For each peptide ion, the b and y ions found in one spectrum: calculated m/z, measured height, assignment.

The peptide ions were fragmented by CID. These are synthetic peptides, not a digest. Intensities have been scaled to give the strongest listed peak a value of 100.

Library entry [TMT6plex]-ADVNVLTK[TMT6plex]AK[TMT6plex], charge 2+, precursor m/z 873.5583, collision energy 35
841.4981 <100> b6
665.9448 <70> y8++
1018.7025 <37> y5
416.2343 <30> b2
1330.8822 <28> y8
1231.8138 <25> y7
728.4140 <23> b5
376.2757 <22> y1
905.6184 <22> y4
629.3456 <21> b4
804.5707 <21> y3
650.4055 <20> b8++
515.3027 <17> b3
1370.8408 <14> b9
685.9240 <13> b9++
447.3128 <12> y2
1299.8037 <12> b8
559.3891 <10> y6++
723.4583 <10> y9++
942.5458 <10> b7
1445.9092 <10> y9
301.2073 <9> b1
509.8549 <6> y5++
616.4105 <6> y7++
1117.7709 <6> y6

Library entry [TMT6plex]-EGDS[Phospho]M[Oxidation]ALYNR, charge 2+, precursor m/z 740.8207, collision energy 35
531.2612 <100> b3
950.3801 <52> y7
452.2252 <35> y3
783.3818 <23> y6
359.2128 <21> b1
1029.4161 <20> b7
565.3093 <18> y4
1306.5225 <14> b9
636.3464 <11> y5
916.3321 <11> b6
289.1619 <9> y2
1192.4795 <9> b8
1122.4286 <8> y9
533.2072 <7> y8++
698.2596 <7> b4
845.2950 <6> b5
416.2343 <4> b2
1065.4071 <2> y8
392.1945 <1> y6++

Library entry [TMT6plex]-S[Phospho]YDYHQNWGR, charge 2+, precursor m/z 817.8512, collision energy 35
960.4435 <100> y7
675.2589 <48> b3
797.3801 <34> y6
660.3212 <22> y5
1238.5337 <16> y9
702.2846 <14> b8++
1075.4705 <13> y8
838.3221 <12> b4
532.2626 <11> y4
560.2319 <11> b2
397.1686 <10> b1
975.3811 <10> b5
1103.4397 <9> b6
730.7953 <8> b9++
418.2197 <5> y3
619.7705 <4> y9++
1217.4825 <3> b7
1460.5834 <3> b9
232.1404 <2> y2
480.7254 <2> y7++
538.2388 <2> y8++
609.2449 <2> b7++
488.1942 <1> b5++
1403.5619 <1> b8

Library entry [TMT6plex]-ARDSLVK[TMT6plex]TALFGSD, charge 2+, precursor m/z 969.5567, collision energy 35
757.4769 <100> b10++
831.0112 <78> b11++
903.0379 <61> b13++
700.9349 <47> b9++
859.5219 <47> b12++
1366.7780 <37> y11
572.3354 <33> b3
614.8925 <20> b7++
871.5199 <16> b6
665.4164 <14> b8++
1067.5934 <14> y8
710.3356 <8> y7
457.3084 <6> b2
772.4515 <6> b5
301.2073 <4> b1
819.4567 <4> y13++
1166.6619 <4> y9
1228.7778 <4> b7
1400.8625 <4> b9
1481.8049 <4> y12
1513.9467 <4> b10
659.3674 <2> b4
683.8926 <2> y11++
1279.7460 <2> y10

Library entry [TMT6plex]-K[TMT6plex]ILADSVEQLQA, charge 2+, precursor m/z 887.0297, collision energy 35
842.5059 <100> b11++
721.9346 <85> b9++
778.4766 <72> b10++
657.9053 <18> b8++
999.6603 <15> b5
1314.8033 <7> b8
1185.7607 <6> b7
813.5963 <5> b3
1555.9459 <5> b10
1186.6313 <4> y11
1442.8619 <4> b9
543.8498 <3> b6++
700.5121 <3> b2
774.3992 <2> y7
1086.6923 <2> b6
459.2562 <1> y4
588.2988 <1> y5
687.3672 <1> y6

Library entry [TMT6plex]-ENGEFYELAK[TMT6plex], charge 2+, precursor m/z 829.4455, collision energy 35
1098.4941 <100> b7
659.3198 <82> b4
999.5712 <73> y6
560.3969 <71> y3
376.2757 <67> y1
1282.6154 <67> b9
806.3882 <63> b5
1211.5781 <53> b8
852.5028 <50> y5
1299.6782 <49> y9
969.4515 <47> b6
447.3128 <43> y2
689.4395 <39> y4
1185.6353 <33> y8
473.2557 <23> b2
359.2128 <22> b1
530.2772 <18> b3
1128.6139 <12> y7

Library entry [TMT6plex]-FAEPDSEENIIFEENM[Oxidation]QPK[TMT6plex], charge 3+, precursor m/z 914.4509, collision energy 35
473.3285 <100> y2
1474.7263 <30> b11
1361.6422 <28> b10
577.3184 <17> b3
862.4654 <15> y5
601.3871 <14> y3
991.5080 <12> y6
1134.5153 <12> b8
1267.6190 <12> y8
376.2757 <11> y1
1120.5505 <11> y7
1621.7947 <10> b12
634.3131 <9> y8++
748.4225 <9> y4
1248.5582 <9> b9
1005.4727 <7> b7
789.3980 <6> b5
876.4301 <6> b6
1750.8373 <5> b13
1380.7031 <4> y9
377.2386 <3> b1
448.2757 <3> b2
690.8552 <3> y9++
1879.8799 <3> b14
747.3972 <2> y10++
804.4186 <2> y11++
868.9399 <2> y12++
374.7149 <1> y4++
431.7363 <1> y5++
496.2576 <1> y6++
560.7789 <1> y7++
976.9773 <1> y14++
1083.0171 <1> y16++

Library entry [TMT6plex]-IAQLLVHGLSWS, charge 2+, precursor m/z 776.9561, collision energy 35
531.3371 <100> b8++
587.8791 <84> b9++
867.5865 <78> b6
631.3951 <71> b10++
724.4348 <42> b11++
686.3256 <40> y6
1004.6454 <24> b7
502.8264 <21> b7++
655.4340 <16> b4
1210.6578 <8> y11
542.3500 <7> b3
549.2667 <5> y5
343.2543 <4> b1
506.2847 <4> y9++
1174.7510 <4> b9
414.2914 <3> b2
898.4781 <3> y8
292.1292 <2> y2
605.8326 <2> y11++
785.3940 <2> y7
1011.5622 <2> y9
1061.6669 <2> b8
379.1612 <1> y3
492.2453 <1> y4
1261.7830 <1> b10

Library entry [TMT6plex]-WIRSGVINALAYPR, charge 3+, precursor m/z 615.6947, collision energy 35
705.9246 <100> b11++
670.4060 <49> b10++
578.3455 <47> b8++
787.4562 <41> b12++
506.2722 <22> y4
804.4363 <22> y7
690.3933 <17> y6
715.4174 <11> y13++
521.3240 <9> b7++
835.9826 <9> b13++
917.5203 <9> y8
343.2210 <8> b3++
464.7820 <8> b6++
529.3336 <8> b2
435.2350 <7> y3
272.1717 <5> y2
415.2477 <5> b5++
1073.6102 <5> y10
416.2495 <4> b1
928.5566 <4> b6
1160.6422 <4> y11
508.7980 <2> y9++
580.8248 <2> y11++
619.3562 <2> y5
658.8753 <2> y12++
772.4667 <2> b4
829.4882 <2> b5
1041.6406 <2> b7
175.1190 <1> y1
253.6397 <1> y4++
386.7370 <1> b4++
685.4347 <1> b3
1016.5887 <1> y9
1226.7207 <1> b9
1410.8419 <1> b11

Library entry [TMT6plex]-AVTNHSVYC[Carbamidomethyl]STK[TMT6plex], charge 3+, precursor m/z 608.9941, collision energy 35
887.4494 <100> y5
420.2323 <93> b6++
724.3861 <78> y4
564.3555 <68> y3
551.2982 <64> b8++
376.7163 <58> b5++
469.7665 <34> b7++
615.3663 <34> b4
631.3135 <34> b9++
725.3533 <32> b11++
477.3234 <29> y2
986.5178 <22> y6
752.4252 <15> b5
362.6967 <14> y4++
376.2757 <14> y1
537.2786 <14> y7++
1073.5498 <8> y7
444.2284 <5> y5++
674.8295 <5> b10++
839.4573 <5> b6
938.5257 <5> b7
400.2757 <3> b2
501.3234 <3> b3
301.2073 <2> b1
493.7625 <2> y6++
662.8295 <2> y9++

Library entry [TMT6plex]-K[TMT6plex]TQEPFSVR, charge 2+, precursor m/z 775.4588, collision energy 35
605.3406 <100> y5
945.5770 <79> b4
688.4758 <29> b2
638.8687 <23> b7++
587.4281 <22> b1
963.4894 <20> y8
816.5344 <15> b3
1375.7986 <15> b8
734.3832 <10> y6
595.3527 <9> b6++
473.2921 <8> b4++
862.4418 <6> y7
1189.6981 <5> b6
1276.7301 <5> b7
521.8185 <4> b5++
361.2194 <2> y3
431.7245 <2> y7++
274.1874 <1> y2
508.2878 <1> y4
1042.6298 <1> b5

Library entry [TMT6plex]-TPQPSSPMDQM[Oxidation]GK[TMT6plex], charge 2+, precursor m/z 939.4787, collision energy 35
1170.5663 <100> b9
774.3734 <77> y12++
708.3912 <72> y4
1547.7395 <58> y12
1322.6282 <55> y10
556.3292 <52> b3
331.2179 <46> b1
661.8177 <45> y10++
827.4460 <30> b6
1051.5114 <28> y7
740.4140 <17> b5
433.2972 <14> y2
526.2593 <13> y7++
653.3820 <11> b4
1138.5435 <11> y8
376.2757 <10> y1
580.3326 <8> y3
924.4988 <8> b7
1502.6816 <8> b12
823.4181 <7> y5
1055.5393 <6> b8
1225.5754 <4> y9
1298.6249 <4> b10
1445.6603 <3> b11
725.8470 <1> y11++

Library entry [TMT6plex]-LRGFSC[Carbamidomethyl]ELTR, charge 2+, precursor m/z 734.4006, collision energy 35
703.4453 <100> b4
969.4459 <45> y8
389.2507 <42> y3
647.3448 <39> b9++
1293.6823 <38> b9
1079.5505 <36> b7
540.2789 <25> b7++
499.3554 <22> b2
596.8209 <17> b8++
563.2771 <9> y9++
678.3239 <9> y5
1192.6346 <8> b8
343.2543 <6> b1
518.2933 <5> y4
556.3768 <5> b3
765.3560 <5> y6
276.1666 <3> y2
475.7576 <3> b6++
790.4773 <3> b5
912.4244 <3> y7
1125.5470 <3> y9
485.2266 <2> y8++

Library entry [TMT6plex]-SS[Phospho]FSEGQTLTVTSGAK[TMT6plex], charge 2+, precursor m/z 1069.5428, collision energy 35
1005.6142 <100> y8
376.2757 <38> y1
692.4140 <36> y5
892.5301 <32> y7
1032.4237 <29> b7
1291.7419 <29> y11
791.4824 <19> y6
1106.6619 <17> y9
847.3436 <16> b5
504.3343 <15> y3
1654.8849 <15> y14
591.3663 <13> y4
911.4453 <13> y15++
1507.8165 <13> y13
1420.7845 <11> y12
754.4119 <10> y13++
904.3651 <7> b6
1762.8098 <7> b15
718.3010 <5> b4
827.9461 <5> y14++
1234.7205 <5> y10
1446.6715 <5> b11
447.3128 <4> y2
484.2006 <4> b2
553.8346 <4> y9++
631.2690 <4> b3
1133.4713 <4> b8
1246.5554 <4> b9
1347.6031 <4> b10
646.3746 <3> y11++
1547.7192 <3> b12
503.3107 <2> y8++
617.8638 <2> y10++
1634.7512 <2> b13
1691.7727 <2> b14
317.2022 <1> b1
1821.8833 <1> y15